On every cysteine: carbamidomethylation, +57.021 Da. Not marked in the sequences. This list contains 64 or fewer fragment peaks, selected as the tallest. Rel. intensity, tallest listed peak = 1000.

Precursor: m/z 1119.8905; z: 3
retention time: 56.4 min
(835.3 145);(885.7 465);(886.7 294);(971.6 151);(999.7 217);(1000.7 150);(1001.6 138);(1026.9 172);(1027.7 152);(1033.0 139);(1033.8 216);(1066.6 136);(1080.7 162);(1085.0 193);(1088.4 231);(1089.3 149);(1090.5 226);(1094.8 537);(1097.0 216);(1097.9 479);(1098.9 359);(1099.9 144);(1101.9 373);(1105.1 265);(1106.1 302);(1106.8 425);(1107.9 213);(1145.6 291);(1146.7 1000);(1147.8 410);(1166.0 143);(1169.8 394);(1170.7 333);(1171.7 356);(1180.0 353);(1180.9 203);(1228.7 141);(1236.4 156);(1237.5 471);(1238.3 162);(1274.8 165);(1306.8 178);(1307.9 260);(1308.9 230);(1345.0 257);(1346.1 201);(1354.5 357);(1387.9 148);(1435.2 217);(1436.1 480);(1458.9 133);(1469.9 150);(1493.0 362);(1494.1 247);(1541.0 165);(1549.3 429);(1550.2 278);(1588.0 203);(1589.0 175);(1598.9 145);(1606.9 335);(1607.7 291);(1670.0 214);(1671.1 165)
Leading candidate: YNQ[+0.9840]LLRIEDQLAETAQ[+0.9840]YHGINSFYNLNK (20%); or YNQLLRIEDQ[+0.9840]LAETAQ[+0.9840]YHGINSFYNLNK (15%); or YN[+0.9840]QLLRIEDQLAETAQ[+0.9840]YHGINSFYNLNK (15%); or YNQ[+0.9840]LLRIEDQLAETAQYHGINSFYNLNK isolated at M+1 (10%)
Neutral mass: 3356.650 Da
Ions assigned for the first candidate: 885.7 is y7; 886.7 is y7 isotope; 999.7 is y8; 1000.7 is y8 isotope; 1026.9 is b17(2+); 1106.8 is y19(2+); 1146.7 is b9; 1147.8 is b9 isotope; 1169.8 is y10; 1170.7 is y10 isotope; 1180.0 is b20(2+); 1237.5 is b21(2+); 1274.8 is b10; 1306.8 is y11; 1354.5 is b23(2+); 1387.9 is b11; 1436.1 is b24(2+); 1458.9 is b12; 1469.9 is y12; 1493.0 is b25(2+); 1549.3 is b26(2+); 1588.0 is b13; 1589.0 is b13 isotope; 1598.9 is y13; 1670.0 is y14; 1671.1 is y14 isotope

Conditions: The biological source of the sample is Bacillus subtilis subsp. subtilis str. 168. Recorded for this sample: strain: 168 trp+; material: cells (intracellular proteins); extract: Lys-C digest; method: LTQ Orbitrap Elite, CID. Note that fragmentation was by CID. Expect fragment mass errors of up to 0.5 m/z.